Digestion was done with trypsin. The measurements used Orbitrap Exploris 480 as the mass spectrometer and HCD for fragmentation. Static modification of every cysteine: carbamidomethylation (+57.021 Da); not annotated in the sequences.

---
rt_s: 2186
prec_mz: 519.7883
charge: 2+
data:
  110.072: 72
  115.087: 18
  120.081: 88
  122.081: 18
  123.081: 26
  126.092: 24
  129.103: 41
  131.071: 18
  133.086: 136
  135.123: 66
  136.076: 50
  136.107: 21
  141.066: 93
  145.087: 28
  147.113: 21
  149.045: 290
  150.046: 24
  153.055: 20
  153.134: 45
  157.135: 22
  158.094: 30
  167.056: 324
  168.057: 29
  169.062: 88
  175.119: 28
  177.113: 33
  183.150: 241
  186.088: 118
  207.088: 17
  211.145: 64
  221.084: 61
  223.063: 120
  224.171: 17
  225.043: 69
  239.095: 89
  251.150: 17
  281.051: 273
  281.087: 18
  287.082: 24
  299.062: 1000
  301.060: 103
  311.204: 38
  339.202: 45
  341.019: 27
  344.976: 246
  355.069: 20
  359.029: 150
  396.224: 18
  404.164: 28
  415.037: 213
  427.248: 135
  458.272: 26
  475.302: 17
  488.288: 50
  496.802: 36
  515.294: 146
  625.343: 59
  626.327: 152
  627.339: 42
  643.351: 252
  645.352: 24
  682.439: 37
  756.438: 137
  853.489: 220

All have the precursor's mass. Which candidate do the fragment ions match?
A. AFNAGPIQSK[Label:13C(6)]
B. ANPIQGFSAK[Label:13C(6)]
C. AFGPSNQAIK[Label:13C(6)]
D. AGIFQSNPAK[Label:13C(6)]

B, peptide ANPIQGFSAK[Label:13C(6)].

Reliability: 0.99
Matched peaks: 120.081 is imm F; 135.123 is y1-H2O; 136.107 is y1-NH3; 153.134 is y1; 158.094 is a2; 169.062 is b2-NH3; 186.088 is b2; 224.171 is y2; 311.204 is y3; 339.202 is internal PIQ; 396.224 is b4; 427.248 is y8^2; 458.272 is y4; 515.294 is y5; 625.343 is y6-H2O; 626.327 is y6-NH3; 643.351 is y6; 756.438 is y7; 853.489 is y8